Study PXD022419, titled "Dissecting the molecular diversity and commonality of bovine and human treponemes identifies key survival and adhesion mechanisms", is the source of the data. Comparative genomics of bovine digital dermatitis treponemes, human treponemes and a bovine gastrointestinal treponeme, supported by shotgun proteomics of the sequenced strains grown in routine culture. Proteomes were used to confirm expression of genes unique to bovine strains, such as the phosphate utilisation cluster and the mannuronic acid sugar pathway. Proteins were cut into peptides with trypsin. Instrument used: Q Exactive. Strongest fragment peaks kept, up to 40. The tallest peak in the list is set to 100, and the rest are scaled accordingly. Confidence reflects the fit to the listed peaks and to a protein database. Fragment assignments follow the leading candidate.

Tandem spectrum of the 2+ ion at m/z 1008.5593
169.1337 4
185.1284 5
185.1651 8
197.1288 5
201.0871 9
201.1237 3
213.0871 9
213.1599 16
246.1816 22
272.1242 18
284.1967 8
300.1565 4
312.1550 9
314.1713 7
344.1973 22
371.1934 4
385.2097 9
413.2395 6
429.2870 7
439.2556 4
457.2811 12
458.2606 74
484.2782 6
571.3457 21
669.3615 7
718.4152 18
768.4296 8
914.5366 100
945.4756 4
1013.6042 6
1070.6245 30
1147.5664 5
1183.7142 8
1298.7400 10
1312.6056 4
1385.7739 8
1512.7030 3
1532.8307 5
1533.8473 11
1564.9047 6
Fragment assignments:
246.1816,y2 +VK
458.2606,y4 +PD
571.3457,y5 +L
718.4152,y6 +F
914.5366,y8 +PV
1013.6042,y9 +V
1070.6245,y10 +G
1183.7142,y11 +L
1298.7400,y12 +D
1385.7739,y13 +S
1532.8307,y14 +F
213.1599,b2 +VL
284.1967,b3 +A
413.2395,b4 +E
484.2782,b5 +A
185.1651,a2
169.1337,int VP-28
185.1284,int LA
197.1288,int VP
201.0871,int AE
213.0871,int PD
272.1242,int AEA
312.1550,int PDV
314.1713,int LAE
344.1973,int PVF
385.2097,int LAEA
457.2811,int PVFL
669.3615,int PVFLPD
Plausible peptides:
1) VLAEAFSDLGVPVFLPDVK (high, 95%)
Calculated mass: 2015.0979 Da
Precursor mass error: +3.0 ppm
Bonds covered: 14 of 18
Neutral mass: 2015.104 Da
Order not fixed by the main ion series: V1-L2, P12-V13, P16-D17, V18-K19